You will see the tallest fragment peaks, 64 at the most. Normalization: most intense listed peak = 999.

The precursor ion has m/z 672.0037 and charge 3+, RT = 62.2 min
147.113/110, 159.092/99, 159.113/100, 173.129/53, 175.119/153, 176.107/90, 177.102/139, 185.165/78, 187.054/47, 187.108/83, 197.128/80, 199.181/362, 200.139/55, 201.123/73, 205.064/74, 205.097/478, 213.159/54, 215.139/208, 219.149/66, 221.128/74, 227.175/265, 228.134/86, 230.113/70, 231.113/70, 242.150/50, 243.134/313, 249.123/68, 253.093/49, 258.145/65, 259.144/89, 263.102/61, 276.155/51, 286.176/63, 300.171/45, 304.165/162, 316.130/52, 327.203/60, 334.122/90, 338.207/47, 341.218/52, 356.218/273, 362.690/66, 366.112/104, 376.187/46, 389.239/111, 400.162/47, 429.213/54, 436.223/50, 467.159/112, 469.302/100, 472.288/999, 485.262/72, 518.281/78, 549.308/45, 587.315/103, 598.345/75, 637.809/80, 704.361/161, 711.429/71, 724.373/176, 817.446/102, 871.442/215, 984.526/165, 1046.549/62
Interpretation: FGVFTCFDILFHDPTVR - secure, 99%
Calculated monoisotopic mass: 2012.9819 Da | Precursor neutral mass: 2012.989 Da | Order not shown by the fragments: F1-G2, F4-D8, P14-V16
Matched peaks:
  175.12 y1
  177.10 a2
  205.10 b2
  228.13 y4-17(2+)
  304.17 b3
  362.69 y6(2+)
  366.11 CFD internal
  376.19 FDI internal
  400.16 FHD internal
  436.22 y7(2+)
  467.16 TCFD internal
  472.29 y4
  549.31 y9(2+)
  587.32 y5
  724.37 y6
  871.44 y7
  984.53 y8

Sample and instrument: The sample: organism: Vibrio anguillarum. Digestion: trypsin. How were the spectra acquired? On Q Exactive, using HCD.